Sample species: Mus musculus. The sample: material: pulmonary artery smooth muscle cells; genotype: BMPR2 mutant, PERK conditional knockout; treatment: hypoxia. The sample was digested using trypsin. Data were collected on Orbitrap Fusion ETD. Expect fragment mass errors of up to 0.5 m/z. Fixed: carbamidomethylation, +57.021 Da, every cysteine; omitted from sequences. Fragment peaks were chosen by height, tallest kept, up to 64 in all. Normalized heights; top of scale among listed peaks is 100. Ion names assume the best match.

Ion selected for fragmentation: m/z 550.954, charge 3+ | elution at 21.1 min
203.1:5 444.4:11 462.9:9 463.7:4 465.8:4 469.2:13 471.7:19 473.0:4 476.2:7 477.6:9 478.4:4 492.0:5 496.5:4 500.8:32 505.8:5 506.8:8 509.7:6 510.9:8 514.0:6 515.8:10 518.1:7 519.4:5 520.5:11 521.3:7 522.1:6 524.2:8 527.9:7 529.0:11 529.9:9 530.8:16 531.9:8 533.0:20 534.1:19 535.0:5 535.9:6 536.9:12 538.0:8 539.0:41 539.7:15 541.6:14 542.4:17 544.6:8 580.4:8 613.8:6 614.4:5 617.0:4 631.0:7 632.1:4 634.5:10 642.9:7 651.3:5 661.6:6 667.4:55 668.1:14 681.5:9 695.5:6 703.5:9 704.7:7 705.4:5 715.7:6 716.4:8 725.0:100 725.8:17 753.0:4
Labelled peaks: 536.9 [y10++] | 580.4 [y11++] | 631.0 [y12++] | 725.0 [y14++] | 203.1 [b2] | 541.6 [b11++] | 681.5 [y13++ or y6-NH3]
Proposed sequence: AMSTTSVTSSQPGKLR
ID confidence: 0.90
Intensity explained: 21%
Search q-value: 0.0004
Protein: Drebrin-like protein (Dbnl, Q62418)
Residues: 275-290
Taxon: Mus musculus
Precursor neutral mass: 1649.840 Da
Order not fixed by the main ion series: A1-M2, S3-T4, V7-Q11, P12-R16